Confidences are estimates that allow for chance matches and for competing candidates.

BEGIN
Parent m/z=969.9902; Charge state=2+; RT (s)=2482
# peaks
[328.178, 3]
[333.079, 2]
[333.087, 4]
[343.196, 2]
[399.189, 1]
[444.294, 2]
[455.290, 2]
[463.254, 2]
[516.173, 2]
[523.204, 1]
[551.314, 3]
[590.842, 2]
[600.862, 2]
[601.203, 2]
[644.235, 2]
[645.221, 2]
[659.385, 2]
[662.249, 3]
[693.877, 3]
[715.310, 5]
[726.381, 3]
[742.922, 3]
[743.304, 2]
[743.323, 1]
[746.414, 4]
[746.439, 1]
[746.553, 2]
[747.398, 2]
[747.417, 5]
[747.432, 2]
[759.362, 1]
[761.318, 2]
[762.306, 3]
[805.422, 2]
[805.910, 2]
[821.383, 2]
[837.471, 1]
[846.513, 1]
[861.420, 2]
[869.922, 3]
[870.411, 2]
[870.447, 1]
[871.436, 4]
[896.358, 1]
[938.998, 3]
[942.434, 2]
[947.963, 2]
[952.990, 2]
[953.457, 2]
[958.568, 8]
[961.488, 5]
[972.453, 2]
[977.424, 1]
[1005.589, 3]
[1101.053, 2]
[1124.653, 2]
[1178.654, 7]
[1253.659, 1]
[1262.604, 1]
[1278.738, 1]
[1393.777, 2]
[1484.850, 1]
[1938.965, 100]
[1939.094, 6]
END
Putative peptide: TVEC[Carbamidomethyl]GDVGYLVSGIKDAR
Est. probability: 0.90
Elemental formula: C82H135N23O29S
Calculated mass: 1937.9517 Da
Bonds covered: 6 of 17
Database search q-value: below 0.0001
From protein: Elongation factor 4 (lepA, A0A3M7LFE7)
Location: 248-265
Protein's organism: Chryseobacterium nematophagum
Observed mass: 1937.966 Da
Order taken from the database: T1-V2, E3-D6, G8-Y9, L10-V11, G13-R18
Ion assignments:
- b6-H2O+, 644.24
- y6+, 659.39
- b6+, 662.25
- b7-H2O+, 743.30
- y7+, 746.41
- b7+, 761.32
- y16-NH3++, 861.42
- y16++, 869.92
- y9+, 958.57
- y11+, 1178.65
- precursor+, 1938.97

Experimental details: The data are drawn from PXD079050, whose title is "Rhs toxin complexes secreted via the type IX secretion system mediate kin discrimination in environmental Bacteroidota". Taxon: Chryseobacterium nematophagum. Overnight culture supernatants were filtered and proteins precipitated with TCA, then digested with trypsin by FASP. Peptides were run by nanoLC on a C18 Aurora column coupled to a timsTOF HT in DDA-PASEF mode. The peptides result from digestion with trypsin. MS instrument: timsTOF HT.